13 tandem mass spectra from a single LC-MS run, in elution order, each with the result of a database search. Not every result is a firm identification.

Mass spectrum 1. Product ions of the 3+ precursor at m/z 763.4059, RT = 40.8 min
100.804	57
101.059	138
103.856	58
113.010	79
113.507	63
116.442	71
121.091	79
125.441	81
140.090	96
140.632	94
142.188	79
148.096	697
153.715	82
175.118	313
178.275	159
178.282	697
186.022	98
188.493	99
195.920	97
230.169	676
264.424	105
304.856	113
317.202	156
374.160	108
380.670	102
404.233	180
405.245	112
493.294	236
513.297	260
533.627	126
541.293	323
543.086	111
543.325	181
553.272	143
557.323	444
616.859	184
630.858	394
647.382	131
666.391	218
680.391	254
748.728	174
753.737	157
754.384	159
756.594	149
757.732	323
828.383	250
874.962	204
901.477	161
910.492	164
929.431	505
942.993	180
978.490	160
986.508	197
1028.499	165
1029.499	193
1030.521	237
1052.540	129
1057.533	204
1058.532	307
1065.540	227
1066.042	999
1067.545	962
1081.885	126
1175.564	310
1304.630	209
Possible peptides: {"[+229.1629]-SSHSK[+229.1629]QFVTSSTTYNR": "confident, 99%"}
Modifications: a TMT 6/10/11-plex tag on the N-terminus and a TMT 6/10/11-plex tag on K5
Mass error: -0.2 ppm
Matched intensity: 38%
Fragment matches:
175.118 y1
553.272 y4
828.383 y7
929.431 y8
1028.499 y9
1175.564 y10
942.993 y14^2
986.508 y15^2
317.202 b1
404.233 b2
541.293 b3
493.294 b5^2
557.323 b6^2
630.858 b7^2
680.391 b8^2
513.297 a3
757.732 p-NH3^3
230.169 tag ion
1029.499 y9 M+1

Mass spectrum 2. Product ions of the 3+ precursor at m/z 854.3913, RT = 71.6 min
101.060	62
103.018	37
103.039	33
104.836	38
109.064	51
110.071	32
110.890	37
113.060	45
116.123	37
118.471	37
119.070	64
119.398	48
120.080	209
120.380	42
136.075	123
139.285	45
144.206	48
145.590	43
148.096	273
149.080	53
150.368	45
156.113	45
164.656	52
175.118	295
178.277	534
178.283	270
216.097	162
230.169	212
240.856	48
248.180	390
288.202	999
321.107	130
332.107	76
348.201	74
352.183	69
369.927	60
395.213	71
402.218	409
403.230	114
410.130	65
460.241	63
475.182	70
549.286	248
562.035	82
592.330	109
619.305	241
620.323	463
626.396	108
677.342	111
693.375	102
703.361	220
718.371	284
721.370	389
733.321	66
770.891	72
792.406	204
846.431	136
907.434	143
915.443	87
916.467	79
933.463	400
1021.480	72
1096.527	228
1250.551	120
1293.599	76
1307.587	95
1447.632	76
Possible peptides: {"[+229.1629]-GDFATAN[+0.9840]NNDNTYSQVSEDLR": "probable, 95%"}
Modifications: a TMT 6/10/11-plex tag on the N-terminus and deamidation on N7
Mass error: +0.2 ppm
Matched intensity: 63%
Fragment matches:
175.118 y1
288.202 y2
403.230 y3
619.305 y5
718.371 y6
846.431 y7
933.463 y8
1096.527 y9
402.218 b2
549.286 b3
620.323 b4
721.370 b5
792.406 b6
907.434 b7
1021.480 b8
1250.551 b10
915.443 y8-H2O
1293.599 y11-H2O
703.361 b5-H2O
1447.632 b12-H2O
592.330 a4
693.375 a5
216.097 int. NT
332.107 int. SED
120.080 immonium F
136.075 immonium Y
230.169 tag ion

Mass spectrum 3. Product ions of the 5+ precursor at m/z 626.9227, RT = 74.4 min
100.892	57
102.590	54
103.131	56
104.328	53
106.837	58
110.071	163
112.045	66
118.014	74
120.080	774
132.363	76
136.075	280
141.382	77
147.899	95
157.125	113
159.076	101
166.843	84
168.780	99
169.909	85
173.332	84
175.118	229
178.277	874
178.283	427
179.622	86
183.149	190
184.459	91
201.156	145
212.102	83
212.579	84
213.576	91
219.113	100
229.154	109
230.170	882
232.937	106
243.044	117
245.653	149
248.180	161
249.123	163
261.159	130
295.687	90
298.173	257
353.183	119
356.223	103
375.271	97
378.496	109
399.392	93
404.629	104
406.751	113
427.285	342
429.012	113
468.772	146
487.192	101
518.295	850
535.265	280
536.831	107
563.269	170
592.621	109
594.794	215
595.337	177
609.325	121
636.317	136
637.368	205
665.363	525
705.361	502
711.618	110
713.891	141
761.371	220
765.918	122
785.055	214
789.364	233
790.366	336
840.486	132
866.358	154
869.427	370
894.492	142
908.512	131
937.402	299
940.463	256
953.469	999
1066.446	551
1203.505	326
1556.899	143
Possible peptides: {"K[+229.1629]C[+57.0215]FLAFTQPK[+229.1629]TFHEASEDC[+57.0215]ISR": "probable, 90%", "[+229.1629]-KC[+57.0215]FLAFTQPK[+229.1629]TFHEASEDC[+57.0215]ISR": "unlikely, 10%"}
Modifications: a TMT 6/10/11-plex tag on K1, carbamidomethylation on C2, a TMT 6/10/11-plex tag on K10 and carbamidomethylation on C19
Mass error: -0.3 ppm
Matched intensity: 41%
Fragment matches, assuming the first:
175.118 y1
535.265 y4
866.358 y7
937.402 y8
1066.446 y9
1203.505 y10
953.469 y14^2
761.371 y17^3
785.055 y18^3
518.295 b2
665.363 b3
840.486 b10^2
637.368 a3
110.071 immonium H
120.080 immonium F
230.170 tag ion

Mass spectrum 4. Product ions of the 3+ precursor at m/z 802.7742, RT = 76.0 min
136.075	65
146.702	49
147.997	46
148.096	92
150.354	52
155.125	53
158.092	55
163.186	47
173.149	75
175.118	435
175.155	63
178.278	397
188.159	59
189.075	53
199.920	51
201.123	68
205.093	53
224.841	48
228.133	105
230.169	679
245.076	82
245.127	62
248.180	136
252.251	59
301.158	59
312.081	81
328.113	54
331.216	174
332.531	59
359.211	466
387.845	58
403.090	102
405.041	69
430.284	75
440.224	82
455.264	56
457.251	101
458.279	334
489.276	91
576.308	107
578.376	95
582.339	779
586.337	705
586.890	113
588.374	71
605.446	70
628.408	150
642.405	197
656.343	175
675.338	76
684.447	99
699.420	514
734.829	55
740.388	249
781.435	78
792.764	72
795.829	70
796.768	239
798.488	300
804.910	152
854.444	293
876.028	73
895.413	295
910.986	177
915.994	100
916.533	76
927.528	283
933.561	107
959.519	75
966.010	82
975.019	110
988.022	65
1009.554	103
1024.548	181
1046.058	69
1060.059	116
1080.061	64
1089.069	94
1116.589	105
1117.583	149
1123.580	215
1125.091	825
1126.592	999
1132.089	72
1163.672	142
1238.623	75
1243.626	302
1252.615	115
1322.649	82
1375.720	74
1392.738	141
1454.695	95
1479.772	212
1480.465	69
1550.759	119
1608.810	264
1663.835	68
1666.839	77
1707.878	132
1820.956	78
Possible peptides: {"[+229.1629]-EVQMVESGGDLVK[+229.1629]SGGSLR": "likely, 75%"}
Fragment matches:
175.118 y1
489.276 y5
576.308 y6
933.561 y7
1820.956 y16
910.986 y16^2
975.019 y17^2
1024.548 y18^2
359.211 b1
458.279 b2
586.337 b3
915.994 b13^2
959.519 b14^2
988.022 b15^2
1060.059 b17^2
1116.589 b18^2
158.092 y1-NH3
916.533 y7-NH3
966.010 y17-H2O^2
331.216 a1
430.284 a2
796.768 p-H2O^3
230.169 tag ion

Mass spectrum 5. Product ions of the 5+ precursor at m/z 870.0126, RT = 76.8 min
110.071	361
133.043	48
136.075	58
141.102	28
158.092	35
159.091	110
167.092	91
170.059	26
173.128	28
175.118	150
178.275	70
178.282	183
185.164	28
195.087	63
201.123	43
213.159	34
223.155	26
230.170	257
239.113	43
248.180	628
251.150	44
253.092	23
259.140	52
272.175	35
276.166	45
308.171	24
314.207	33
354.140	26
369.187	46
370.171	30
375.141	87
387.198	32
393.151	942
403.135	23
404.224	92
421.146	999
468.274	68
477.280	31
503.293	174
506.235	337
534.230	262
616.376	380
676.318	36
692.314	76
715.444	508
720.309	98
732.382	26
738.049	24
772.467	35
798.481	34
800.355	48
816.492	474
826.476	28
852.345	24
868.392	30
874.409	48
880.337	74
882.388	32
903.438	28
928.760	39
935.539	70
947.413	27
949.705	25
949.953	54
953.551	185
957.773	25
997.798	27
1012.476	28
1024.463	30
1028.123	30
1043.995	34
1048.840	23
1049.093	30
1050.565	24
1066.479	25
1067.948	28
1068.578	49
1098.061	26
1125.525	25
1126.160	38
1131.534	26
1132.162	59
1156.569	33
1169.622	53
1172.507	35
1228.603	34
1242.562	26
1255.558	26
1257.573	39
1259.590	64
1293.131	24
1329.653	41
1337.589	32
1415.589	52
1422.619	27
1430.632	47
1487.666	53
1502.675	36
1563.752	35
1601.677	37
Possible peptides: {"[+229.1629]-QDGHLWC[+57.0215]STTSN[-17.0265]YEQDQK[+229.1629]YSFC[+57.0215]TDHTVLVQTR": "unlikely, 20%", "[+229.1629]-Q[-17.0265]DGHLWC[+57.0215]STTSNYEQDQK[+229.1629]YSFC[+57.0215]TDHTVLVQTR": "unlikely, 10%"}
Fragment matches, assuming the first:
175.118 y1
276.166 y2
404.224 y3
503.293 y4
616.376 y5
715.444 y6
816.492 y7
953.551 y8
477.280 y8^2
1068.578 y9
1169.622 y10
1329.653 y11
1563.752 y13
738.049 y16^3
1502.675 b11
800.355 b12^2
1067.948 b16^2
158.092 y1-NH3
259.140 y2-NH3
387.198 y3-NH3
798.481 y7-H2O
935.539 y8-H2O
468.274 y8-H2O^2
1050.565 y9-H2O
1098.061 y16-NH3^2
308.171 int. GHL
314.207 int. TVL
354.140 int. TDH
110.071 immonium H
133.043 immonium C(cam)
136.075 immonium Y
159.091 immonium W
230.170 tag ion

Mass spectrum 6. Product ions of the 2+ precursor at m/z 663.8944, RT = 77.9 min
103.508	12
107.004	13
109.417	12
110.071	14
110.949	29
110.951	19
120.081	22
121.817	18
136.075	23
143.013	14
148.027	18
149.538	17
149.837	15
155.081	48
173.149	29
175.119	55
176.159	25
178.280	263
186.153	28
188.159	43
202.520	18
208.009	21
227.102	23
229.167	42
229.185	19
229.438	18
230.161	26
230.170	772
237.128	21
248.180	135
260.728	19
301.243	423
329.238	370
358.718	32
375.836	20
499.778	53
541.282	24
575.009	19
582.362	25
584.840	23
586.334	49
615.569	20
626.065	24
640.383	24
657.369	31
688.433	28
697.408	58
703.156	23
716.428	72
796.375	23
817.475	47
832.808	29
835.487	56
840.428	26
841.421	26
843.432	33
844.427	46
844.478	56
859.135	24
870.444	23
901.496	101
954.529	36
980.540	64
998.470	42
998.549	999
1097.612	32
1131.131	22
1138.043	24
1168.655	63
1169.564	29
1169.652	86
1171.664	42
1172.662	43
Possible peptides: {"[+229.1629]-VPGFGK[+229.1629]TY": "confident, 98%"}
Modifications: a TMT 6/10/11-plex tag on the N-terminus and a TMT 6/10/11-plex tag on K6
Mass error: -0.5 ppm
Matched intensity: 61%
Fragment matches:
640.383 y3
697.408 y4
844.478 y5
901.496 y6
998.549 y7
499.778 y7^2
329.238 b1
980.540 y7-H2O
301.243 a1
155.081 int. PG
716.428 int. PGFGK[+229.1629]
817.475 int. PGFGK[+229.1629]T
120.081 immonium F
136.075 immonium Y
230.170 tag ion

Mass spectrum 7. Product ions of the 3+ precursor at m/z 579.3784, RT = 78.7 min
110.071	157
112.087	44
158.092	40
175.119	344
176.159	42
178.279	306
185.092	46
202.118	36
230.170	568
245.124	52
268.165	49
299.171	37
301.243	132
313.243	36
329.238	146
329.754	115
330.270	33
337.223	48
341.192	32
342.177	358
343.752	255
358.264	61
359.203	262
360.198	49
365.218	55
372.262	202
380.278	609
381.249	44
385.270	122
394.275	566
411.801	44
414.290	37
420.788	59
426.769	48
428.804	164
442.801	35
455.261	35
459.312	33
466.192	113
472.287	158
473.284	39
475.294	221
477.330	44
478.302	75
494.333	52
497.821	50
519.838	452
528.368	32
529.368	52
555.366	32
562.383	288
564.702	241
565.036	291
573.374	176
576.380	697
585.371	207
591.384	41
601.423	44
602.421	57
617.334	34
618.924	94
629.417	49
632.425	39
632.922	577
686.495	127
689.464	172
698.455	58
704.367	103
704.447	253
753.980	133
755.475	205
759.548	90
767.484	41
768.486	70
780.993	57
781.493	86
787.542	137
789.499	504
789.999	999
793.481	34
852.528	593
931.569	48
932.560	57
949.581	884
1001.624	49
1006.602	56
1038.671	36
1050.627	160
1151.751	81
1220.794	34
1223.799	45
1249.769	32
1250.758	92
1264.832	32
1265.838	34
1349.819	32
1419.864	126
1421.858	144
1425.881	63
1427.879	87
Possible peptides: {"[+229.1629]-VK[+229.1629]TPPGILLPSR": "confident, 99%"}
Modifications: a TMT 6/10/11-plex tag on the N-terminus and a TMT 6/10/11-plex tag on K2
Mass error: +0.5 ppm
Matched intensity: 58%
Fragment matches:
175.119 y1
359.203 y3
472.287 y4
585.371 y5
698.455 y6
755.475 y7
852.528 y8
426.769 y8^2
949.581 y9
475.294 y9^2
1050.627 y10
704.447 y11^2
329.238 b1
686.495 b2
343.752 b2^2
787.542 b3
394.275 b3^2
442.801 b4^2
1038.671 b6
519.838 b6^2
1151.751 b7
576.380 b7^2
1264.832 b8
632.922 b8^2
689.464 b9^2
158.092 y1-NH3
245.124 y2-NH3
341.192 y3-H2O
342.177 y3-NH3
455.261 y4-NH3
931.569 y9-H2O
932.560 y9-NH3
385.270 b3-H2O^2
301.243 a1
759.548 a3
573.374 p-H2O^3
185.092 int. PS
268.165 int. PGI
365.218 int. PPGI
381.249 int. PGIL
459.312 int. K[+229.1629]T
478.302 int. PPGIL
494.333 int. PGILL
591.384 int. PPGILL
112.087 immonium R-NH3
230.170 tag ion
1265.838 b8 M+1

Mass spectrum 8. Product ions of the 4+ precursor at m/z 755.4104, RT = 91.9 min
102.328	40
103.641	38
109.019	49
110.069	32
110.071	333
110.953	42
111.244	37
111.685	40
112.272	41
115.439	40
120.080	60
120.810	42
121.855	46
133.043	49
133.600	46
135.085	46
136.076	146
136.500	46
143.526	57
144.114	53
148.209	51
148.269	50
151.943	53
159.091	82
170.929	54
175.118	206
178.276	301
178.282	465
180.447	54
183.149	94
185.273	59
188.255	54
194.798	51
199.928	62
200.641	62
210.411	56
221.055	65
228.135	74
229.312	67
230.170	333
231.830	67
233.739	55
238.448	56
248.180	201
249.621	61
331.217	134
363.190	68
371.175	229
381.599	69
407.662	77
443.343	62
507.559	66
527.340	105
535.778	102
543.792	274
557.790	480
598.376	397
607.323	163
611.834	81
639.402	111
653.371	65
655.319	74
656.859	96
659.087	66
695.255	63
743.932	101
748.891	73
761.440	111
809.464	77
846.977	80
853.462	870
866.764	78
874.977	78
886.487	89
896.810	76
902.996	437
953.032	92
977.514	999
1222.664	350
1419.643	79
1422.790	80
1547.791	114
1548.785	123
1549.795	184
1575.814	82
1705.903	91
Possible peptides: {"[+229.1629]-TPVAYTDHVVPLC[+57.0215]LPEK[+229.1629]TFSER picked at isotope +1": "probable, 90%"}
Modifications: a TMT 6/10/11-plex tag on the N-terminus, carbamidomethylation on C13 and a TMT 6/10/11-plex tag on K17
Matched intensity: 51%
Fragment matches:
175.118 y1
1222.664 y8
611.834 y8^2
1705.903 y12
853.462 y12^2
902.996 y13^2
331.217 b1
527.340 b3
598.376 b4
761.440 b5
977.514 b7
557.790 b8^2
607.323 b9^2
656.859 b10^2
371.175 int. PLC[+57.0215]
110.071 immonium H
120.080 immonium F
133.043 immonium C(cam)
136.076 immonium Y
230.170 tag ion

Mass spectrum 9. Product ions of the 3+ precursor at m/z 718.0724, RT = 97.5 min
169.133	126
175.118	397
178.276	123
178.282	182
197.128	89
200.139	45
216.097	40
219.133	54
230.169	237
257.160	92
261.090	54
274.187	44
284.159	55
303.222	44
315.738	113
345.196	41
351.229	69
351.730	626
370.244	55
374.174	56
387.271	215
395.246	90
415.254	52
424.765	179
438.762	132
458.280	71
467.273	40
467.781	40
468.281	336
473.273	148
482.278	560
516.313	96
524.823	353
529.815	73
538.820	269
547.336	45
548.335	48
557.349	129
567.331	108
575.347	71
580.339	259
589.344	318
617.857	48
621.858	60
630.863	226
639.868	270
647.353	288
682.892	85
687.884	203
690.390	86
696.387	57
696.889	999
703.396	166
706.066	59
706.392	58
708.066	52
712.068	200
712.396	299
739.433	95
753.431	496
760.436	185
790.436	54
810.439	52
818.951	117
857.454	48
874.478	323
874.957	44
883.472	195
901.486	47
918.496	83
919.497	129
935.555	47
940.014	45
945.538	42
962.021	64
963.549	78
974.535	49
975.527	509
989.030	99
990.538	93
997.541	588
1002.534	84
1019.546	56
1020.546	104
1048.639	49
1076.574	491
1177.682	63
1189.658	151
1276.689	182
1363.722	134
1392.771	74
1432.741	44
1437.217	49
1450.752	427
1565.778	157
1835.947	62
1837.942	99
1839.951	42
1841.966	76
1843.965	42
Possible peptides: {"[+229.1629]-K[+229.1629]DSSSLTTNIMELVR": "confident, 99%"}
Modifications: a TMT 6/10/11-plex tag on the N-terminus and a TMT 6/10/11-plex tag on K1
Mass error: -1.0 ppm
Matched intensity: 67%
Fragment matches:
175.118 y1
274.187 y2
387.271 y3
516.313 y4
647.353 y5
760.436 y6
874.478 y7
975.527 y8
1076.574 y9
1189.658 y10
1276.689 y11
1363.722 y12
1450.752 y13
1565.778 y14
351.730 b2^2
395.246 b3^2
438.762 b4^2
963.549 b5
482.278 b5^2
538.820 b6^2
1177.682 b7
589.344 b7^2
639.868 b8^2
1392.771 b9
696.889 b9^2
753.431 b10^2
818.951 b11^2
883.472 b12^2
940.014 b13^2
257.160 y2-NH3
370.244 y3-NH3
857.454 y7-NH3
1432.741 y13-H2O
945.538 b5-H2O
473.273 b5-H2O^2
529.815 b6-H2O^2
580.339 b7-H2O^2
630.863 b8-H2O^2
687.884 b9-H2O^2
810.439 b11-NH3^2
874.957 b12-NH3^2
935.555 a5
712.068 p-H2O^3
712.396 p-NH3^3
216.097 int. TN
261.090 int. ME
374.174 int. IME
230.169 tag ion

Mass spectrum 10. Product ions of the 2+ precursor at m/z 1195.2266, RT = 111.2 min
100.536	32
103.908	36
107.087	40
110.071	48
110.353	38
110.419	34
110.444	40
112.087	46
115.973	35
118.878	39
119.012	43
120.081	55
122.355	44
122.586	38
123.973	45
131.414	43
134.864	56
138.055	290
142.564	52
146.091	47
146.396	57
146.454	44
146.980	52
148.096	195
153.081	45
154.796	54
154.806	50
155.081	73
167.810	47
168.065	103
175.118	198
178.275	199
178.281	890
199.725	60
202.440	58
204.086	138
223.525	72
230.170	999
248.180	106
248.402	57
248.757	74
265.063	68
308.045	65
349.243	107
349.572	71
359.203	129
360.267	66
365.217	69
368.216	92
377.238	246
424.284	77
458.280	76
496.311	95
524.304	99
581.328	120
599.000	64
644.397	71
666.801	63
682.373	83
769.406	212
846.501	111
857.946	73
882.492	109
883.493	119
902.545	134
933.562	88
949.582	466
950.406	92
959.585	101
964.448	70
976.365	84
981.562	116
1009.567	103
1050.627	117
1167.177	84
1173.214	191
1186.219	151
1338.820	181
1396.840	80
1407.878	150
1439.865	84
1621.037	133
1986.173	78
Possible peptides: {"[+229.1629]-FFGTSIVK[+229.1629]TPPGILLPSR picked at isotope +1": "confident, 99%"}
Modifications: a TMT 6/10/11-plex tag on the N-terminus and a TMT 6/10/11-plex tag on K8
Matched intensity: 43%
Fragment matches:
175.118 y1
359.203 y3
949.582 y9
1050.627 y10
1407.878 y11
377.238 b1
524.304 b2
581.328 b3
682.373 b4
769.406 b5
882.492 b6
981.562 b7
1338.820 b8
1439.865 b9
902.545 b13^2
349.243 a1
496.311 a2
1186.219 p-NH3^2
365.217 int. PPGI
112.087 immonium R-NH3
120.081 immonium F
230.170 tag ion
883.493 b6 M+1

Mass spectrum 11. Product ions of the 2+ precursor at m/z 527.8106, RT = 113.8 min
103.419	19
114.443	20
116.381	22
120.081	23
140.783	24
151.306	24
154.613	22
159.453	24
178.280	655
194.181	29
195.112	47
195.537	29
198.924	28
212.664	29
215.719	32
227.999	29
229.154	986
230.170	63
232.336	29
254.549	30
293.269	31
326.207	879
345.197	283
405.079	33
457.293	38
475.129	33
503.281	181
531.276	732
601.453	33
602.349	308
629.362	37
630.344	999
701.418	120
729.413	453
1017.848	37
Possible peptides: {"[+229.1629]-DWVVPPL": "probable, 90%"}
Modifications: a TMT 6/10/11-plex tag on the N-terminus
Mass error: +0.4 ppm
Matched intensity: 79%
Fragment matches:
229.154 y2
326.207 y3
345.197 b1
531.276 b2
630.344 b3
729.413 b4
503.281 a2
602.349 a3
701.418 a4
195.112 int. PP
230.170 tag ion

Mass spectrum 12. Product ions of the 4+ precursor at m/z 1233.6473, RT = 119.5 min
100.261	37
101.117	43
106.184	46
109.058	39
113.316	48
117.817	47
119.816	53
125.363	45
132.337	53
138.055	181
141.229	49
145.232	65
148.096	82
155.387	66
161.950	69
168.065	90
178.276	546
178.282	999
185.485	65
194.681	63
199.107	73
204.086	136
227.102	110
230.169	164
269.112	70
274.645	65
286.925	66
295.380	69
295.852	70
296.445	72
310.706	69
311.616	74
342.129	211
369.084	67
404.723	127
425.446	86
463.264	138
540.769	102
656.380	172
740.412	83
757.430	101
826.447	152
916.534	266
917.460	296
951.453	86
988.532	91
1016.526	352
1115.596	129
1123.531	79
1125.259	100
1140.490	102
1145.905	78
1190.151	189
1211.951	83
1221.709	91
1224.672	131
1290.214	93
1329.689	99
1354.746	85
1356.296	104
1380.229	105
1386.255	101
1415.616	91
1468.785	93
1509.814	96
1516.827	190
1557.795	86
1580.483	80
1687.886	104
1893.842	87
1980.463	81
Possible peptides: {"[+229.1629]-TPEVTC[+57.0215]VVVDLDPEDPEVQISWFVDGK[+229.1629]QMQTAK[+229.1629]TQPR picked at isotope +1": "probable, 90%"}
Modifications: a TMT 6/10/11-plex tag on the N-terminus, carbamidomethylation on C6, a TMT 6/10/11-plex tag on K27 and a TMT 6/10/11-plex tag on K33
Matched intensity: 31%
Fragment matches:
916.534 y12^2
1190.151 y16^2
1290.214 y18^2
1516.827 y22^2
1125.259 y25^3
656.380 b4
757.430 b5
917.460 b6
1016.526 b7
1115.596 b8
1329.689 b10
1557.795 b12
1224.672 y17-H2O^2
988.532 a7
342.129 int. DPE
230.169 tag ion

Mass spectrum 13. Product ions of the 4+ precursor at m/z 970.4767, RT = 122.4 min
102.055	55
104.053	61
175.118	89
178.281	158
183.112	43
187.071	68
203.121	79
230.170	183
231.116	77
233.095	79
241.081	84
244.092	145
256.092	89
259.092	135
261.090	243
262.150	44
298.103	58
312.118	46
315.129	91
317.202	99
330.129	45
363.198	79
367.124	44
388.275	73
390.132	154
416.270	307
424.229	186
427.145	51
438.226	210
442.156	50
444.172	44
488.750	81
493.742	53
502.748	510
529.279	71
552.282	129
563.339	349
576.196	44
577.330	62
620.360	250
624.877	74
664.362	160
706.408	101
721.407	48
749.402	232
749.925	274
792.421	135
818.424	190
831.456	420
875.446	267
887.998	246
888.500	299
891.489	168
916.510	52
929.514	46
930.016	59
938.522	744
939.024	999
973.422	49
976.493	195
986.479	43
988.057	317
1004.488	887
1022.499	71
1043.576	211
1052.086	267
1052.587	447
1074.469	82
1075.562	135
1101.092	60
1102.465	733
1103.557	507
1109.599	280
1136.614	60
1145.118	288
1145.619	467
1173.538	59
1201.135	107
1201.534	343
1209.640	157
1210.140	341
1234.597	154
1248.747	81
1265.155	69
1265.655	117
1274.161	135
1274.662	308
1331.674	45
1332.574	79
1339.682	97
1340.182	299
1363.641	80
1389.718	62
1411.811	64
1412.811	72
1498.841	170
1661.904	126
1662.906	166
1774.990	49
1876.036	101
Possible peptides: {"[+229.1629]-SVFGES[+79.9663]GEVMEEADQVTLYSYK[+229.1629]VQSTITSR": "confident, 99%"}
Modifications: a TMT 6/10/11-plex tag on the N-terminus, phosphorylation on S6 and a TMT 6/10/11-plex tag on K22
Mass error: +1.0 ppm
Matched intensity: 86%
Fragment matches:
175.118 y1
262.150 y2
363.198 y3
577.330 y5
664.362 y6
792.421 y7
891.489 y8
1248.747 y9
624.877 y9^2
1411.811 y10
706.408 y10^2
1498.841 y11
749.925 y11^2
1661.904 y12
831.456 y12^2
1774.990 y13
887.998 y13^2
1876.036 y14
938.522 y14^2
988.057 y15^2
1052.086 y16^2
1109.599 y17^2
1145.118 y18^2
1209.640 y19^2
1274.161 y20^2
1339.682 y21^2
317.202 b1
416.270 b2
563.339 b3
620.360 b4
749.402 b5
973.422 b7
1102.465 b8
1201.534 b9
1332.574 b10
929.514 y14-H2O^2
930.016 y14-NH3^2
1043.576 y16-NH3^2
1101.092 y17-NH3^2
1136.614 y18-NH3^2
1201.135 y19-NH3^2
1265.155 y20-H2O^2
1265.655 y20-NH3^2
818.424 b6-H3PO4
875.446 b7-H3PO4
1004.488 b8-H3PO4
1103.557 b9-H3PO4
1234.597 b10-H3PO4
1363.641 b11-H3PO4
388.275 a2
721.407 a5
1074.469 a8
1173.538 a9
187.071 int. GE
203.121 int. VM-CO
231.116 int. VM
233.095 int. ME-CO
241.081 int. EE-H2O
244.092 int. DQ
259.092 int. EE
261.090 int. ME
312.118 int. EEA-H2O
315.129 int. ADQ
330.129 int. EEA
390.132 int. MEE
444.172 int. EADQ
102.055 immonium E
104.053 immonium M
230.170 tag ion
888.500 y13^2 M+1
939.024 y14^2 M+1
1052.587 y16^2 M+1
1145.619 y18^2 M+1
1210.140 y19^2 M+1
1274.662 y20^2 M+1
1340.182 y21^2 M+1
1412.811 y10 M+1
1662.906 y12 M+1

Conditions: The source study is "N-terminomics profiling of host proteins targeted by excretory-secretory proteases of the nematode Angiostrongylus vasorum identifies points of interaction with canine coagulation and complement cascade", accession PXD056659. The study covers Canis lupus familiaris and Angiostrongylus vasorum. Experimental condition: material: plasma (citrate); health: healthy; tmt channels: Angiostrongylus vasorum ESP-treated and PBS control, 5 dogs each; extract: post-polymer N-terminal peptides (TAILS). Cleavage enzyme: trypsin. Instrument: Orbitrap Fusion Lumos (fragmentation by HCD).